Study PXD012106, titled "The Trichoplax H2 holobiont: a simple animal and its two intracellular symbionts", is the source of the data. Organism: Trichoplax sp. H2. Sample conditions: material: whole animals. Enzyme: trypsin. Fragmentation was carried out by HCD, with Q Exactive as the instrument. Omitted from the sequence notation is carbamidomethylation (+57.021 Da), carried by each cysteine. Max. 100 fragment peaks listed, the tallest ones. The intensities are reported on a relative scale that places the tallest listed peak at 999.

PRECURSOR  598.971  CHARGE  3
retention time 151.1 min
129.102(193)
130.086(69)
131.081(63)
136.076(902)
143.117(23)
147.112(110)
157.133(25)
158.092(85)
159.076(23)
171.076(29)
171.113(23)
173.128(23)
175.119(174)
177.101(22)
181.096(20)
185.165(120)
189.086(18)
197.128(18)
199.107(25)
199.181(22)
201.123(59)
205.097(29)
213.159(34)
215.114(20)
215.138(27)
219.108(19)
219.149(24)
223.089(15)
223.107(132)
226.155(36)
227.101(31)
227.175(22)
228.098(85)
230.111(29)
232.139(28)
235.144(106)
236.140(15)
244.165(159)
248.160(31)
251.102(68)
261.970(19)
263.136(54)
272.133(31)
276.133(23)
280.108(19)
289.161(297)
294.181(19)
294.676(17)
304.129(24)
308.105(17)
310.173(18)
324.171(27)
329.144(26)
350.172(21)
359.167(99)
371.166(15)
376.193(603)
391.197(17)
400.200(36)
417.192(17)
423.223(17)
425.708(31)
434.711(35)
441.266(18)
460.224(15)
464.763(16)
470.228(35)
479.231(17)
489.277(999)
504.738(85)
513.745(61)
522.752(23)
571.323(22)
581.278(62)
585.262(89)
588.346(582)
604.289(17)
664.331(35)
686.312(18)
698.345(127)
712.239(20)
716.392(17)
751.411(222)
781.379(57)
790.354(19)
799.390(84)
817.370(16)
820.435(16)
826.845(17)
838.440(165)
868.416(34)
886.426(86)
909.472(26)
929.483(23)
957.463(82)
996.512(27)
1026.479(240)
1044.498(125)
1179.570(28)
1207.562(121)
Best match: SDRPELTSASYVISGGR
Reliability: confident
Calculated monoisotopic mass: 1793.8908 Da
Matched intensity: 80%
Bonds covered: 13 of 16
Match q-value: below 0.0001
Observed mass: 1793.891 Da
Fragment matches:
131.081	SA-CO internal
136.076	imm. Y
158.092	y1-NH3
159.076	SA internal
171.076	TS-H2O internal
173.128	IS-CO internal
175.119	y1
185.165	VI-CO internal
189.086	TS internal
197.128	LT-H2O internal
199.107	PE-CO internal
201.123	IS internal
213.159	VI internal
215.114	y2-NH3
215.138	LT internal
223.107	SY-CO internal
227.101	PE internal
232.139	y2
235.144	YV-CO internal
236.140	y5-H2O 2+
251.102	SY internal
263.136	YV internal
272.133	y3-NH3
289.161	y3
294.676	y6 2+
350.172	SYV internal
359.167	b3
376.193	y4
391.197	b7-H2O 2+
400.200	b7 2+
434.711	b8-H2O 2+
470.228	b9-H2O 2+
479.231	b9 2+
489.277	y5
513.745	b10-H2O 2+
522.752	b10 2+
571.323	y6-NH3
585.262	b5
588.346	y6
604.289	b11 2+
698.345	b6
751.411	y7
781.379	b7-H2O
799.390	b7
820.435	y8-H2O
838.440	y8
868.416	b8-H2O
886.426	b8
909.472	y9
957.463	b9
996.512	y10
1026.479	b10-H2O
1044.498	b10
1179.570	a11
1207.562	b11